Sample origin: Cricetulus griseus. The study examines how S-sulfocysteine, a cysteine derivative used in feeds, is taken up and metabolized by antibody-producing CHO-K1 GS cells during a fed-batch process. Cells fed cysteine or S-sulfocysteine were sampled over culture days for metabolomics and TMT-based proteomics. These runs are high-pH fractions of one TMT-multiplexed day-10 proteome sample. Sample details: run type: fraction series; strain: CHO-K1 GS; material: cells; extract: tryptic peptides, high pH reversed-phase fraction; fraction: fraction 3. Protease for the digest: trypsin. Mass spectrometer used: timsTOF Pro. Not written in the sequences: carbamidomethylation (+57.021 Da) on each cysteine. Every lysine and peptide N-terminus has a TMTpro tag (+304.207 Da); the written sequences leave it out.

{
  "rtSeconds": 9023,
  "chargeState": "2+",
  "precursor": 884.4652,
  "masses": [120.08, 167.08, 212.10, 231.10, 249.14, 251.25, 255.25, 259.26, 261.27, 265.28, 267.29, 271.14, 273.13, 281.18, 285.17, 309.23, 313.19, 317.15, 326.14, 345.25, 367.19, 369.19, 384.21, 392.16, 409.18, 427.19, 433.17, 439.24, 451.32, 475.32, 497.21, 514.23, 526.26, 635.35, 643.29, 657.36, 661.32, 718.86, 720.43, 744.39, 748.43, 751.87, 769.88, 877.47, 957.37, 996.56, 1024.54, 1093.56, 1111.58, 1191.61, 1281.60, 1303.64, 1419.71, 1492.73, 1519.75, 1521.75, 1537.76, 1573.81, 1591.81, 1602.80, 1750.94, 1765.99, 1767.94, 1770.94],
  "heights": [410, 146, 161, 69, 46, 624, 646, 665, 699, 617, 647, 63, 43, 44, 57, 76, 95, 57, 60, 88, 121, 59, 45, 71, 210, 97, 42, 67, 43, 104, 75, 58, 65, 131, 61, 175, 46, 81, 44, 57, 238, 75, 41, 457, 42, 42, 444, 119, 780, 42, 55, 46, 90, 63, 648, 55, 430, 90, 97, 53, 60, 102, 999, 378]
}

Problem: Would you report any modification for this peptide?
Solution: Modifications to report: none.

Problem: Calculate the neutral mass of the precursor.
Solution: The neutral mass is 1766.916 Da, from (m/z − 1.00728) × 2.

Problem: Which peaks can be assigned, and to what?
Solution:
  657.36 y6
  744.39 y7 +S
  475.32 b2 +AV
  635.35 b3 +C
  748.43 b4 +L
  877.47 b5 +E
  1024.54 b6 +F
  1111.58 b7 +S
  1537.76 b11
  1093.56 b7-H2O
  1419.71 b10-NH3
  1519.75 b11-H2O
  1767.94 precursor
  326.14 internal PNN
  427.19 internal PNNT
  526.26 internal PNNTV
  120.08 Imm-F

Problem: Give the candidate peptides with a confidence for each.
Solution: AVCLEFSPNNTVL (prob. 0.99)

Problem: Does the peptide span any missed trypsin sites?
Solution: There are none.

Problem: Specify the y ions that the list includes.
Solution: y6 and y7.

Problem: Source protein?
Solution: Eukaryotic translation initiation factor 2A (Eif2a, A0A8C2MH21), residues 88 to 100; number of other genes with the same peptide: 1.

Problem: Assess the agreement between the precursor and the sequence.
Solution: By calculation the m/z is 884.4672, which means an error of -2.2 ppm.